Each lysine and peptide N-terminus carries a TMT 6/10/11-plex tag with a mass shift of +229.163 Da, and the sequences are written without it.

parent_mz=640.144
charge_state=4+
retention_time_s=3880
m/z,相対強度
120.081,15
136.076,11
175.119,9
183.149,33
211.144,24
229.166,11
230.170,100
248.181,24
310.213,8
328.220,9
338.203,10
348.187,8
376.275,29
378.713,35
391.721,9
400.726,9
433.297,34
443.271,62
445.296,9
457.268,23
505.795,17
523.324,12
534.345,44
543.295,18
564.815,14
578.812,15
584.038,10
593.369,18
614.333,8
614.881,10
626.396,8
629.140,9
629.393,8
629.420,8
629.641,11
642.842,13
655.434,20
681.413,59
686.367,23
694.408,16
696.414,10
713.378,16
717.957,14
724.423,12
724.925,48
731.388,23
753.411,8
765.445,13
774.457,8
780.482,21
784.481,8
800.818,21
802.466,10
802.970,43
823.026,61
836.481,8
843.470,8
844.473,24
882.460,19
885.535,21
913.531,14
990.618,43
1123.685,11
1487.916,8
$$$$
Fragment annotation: 376.28 (y1), 433.30 (y2), 534.35 (y3), 681.41 (y4), 780.48 (y5), 990.62 (y7), 717.96 (y9++), 823.03 (y11++), 400.73 (b5++), 913.53 (b6), 457.27 (b6++), 505.80 (b7++), 784.48 (b10++), 523.32 (b10+++), 593.37 (b12+++), 626.40 (b13+++), 686.37 (b4-NH3), 391.72 (b5-H2O++), 885.54 (a6), 310.21 (int PLV), 348.19 (int VFT), 655.43 (int PISK), 120.08 (immonium F), 230.17 (cleaved tag)
Ranked matches:
- DRTTPIPISKPLVFTGK	high
Mods: only the fixed ones
Formula: C110[13C]12H204N25[15N]3O30
Monoisotopic mass: 2556.5612 Da
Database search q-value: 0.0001
Observed mass: 2556.547 Da
Residues the ladder does not order: D1-P5, S9-K10, P11-L12

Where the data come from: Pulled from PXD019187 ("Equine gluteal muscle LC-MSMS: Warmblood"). The sample was sourced from Equus caballus. Experimental condition: strain: Warmblood; material: gluteus medius muscle; mixed groups: myofibrillar myopathy and control horses in one TMT10 set; extract: RIPA buffer protein extract, tryptic peptides. Protease used: trypsin. The spectra were recorded on Q Exactive HF.